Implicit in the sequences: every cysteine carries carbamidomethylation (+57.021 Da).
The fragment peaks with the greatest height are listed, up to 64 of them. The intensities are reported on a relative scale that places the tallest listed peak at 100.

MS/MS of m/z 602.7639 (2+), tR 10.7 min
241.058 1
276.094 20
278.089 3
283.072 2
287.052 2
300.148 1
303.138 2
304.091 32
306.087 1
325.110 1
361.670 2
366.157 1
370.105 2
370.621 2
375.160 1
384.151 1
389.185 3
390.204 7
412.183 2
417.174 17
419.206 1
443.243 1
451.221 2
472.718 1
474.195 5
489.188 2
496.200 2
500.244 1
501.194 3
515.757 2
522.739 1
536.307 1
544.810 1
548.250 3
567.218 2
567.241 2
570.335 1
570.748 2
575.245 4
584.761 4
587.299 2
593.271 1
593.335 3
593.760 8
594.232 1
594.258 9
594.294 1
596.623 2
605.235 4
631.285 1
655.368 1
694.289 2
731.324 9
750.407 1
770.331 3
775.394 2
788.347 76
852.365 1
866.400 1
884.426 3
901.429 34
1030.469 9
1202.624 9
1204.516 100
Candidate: [Carbamyl]-MELGEPDASGR
Chance of being right: 85%
Calculated mass: 1203.5190 Da
Precursor error: -4.8 ppm
Explained intensity: 77%
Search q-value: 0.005
Precursor neutral mass: 1203.513 Da
Residues the ladder does not order: E5-D7, A8-R11
Marked peaks: a2 = 276.094; b2 = 304.091; a3 = 389.185; y4 = 390.204; b3 = 417.174; y9 2+ = 451.221; b4 = 474.195; parent-H2O 2+ = 593.760; parent-NH3 2+ = 594.258; y7 = 731.324; y8-H2O = 770.331; y8 = 788.347; y9 = 901.429; y10 = 1030.469; parent = 1204.516

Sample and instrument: Digestion of the proteins employed trypsin.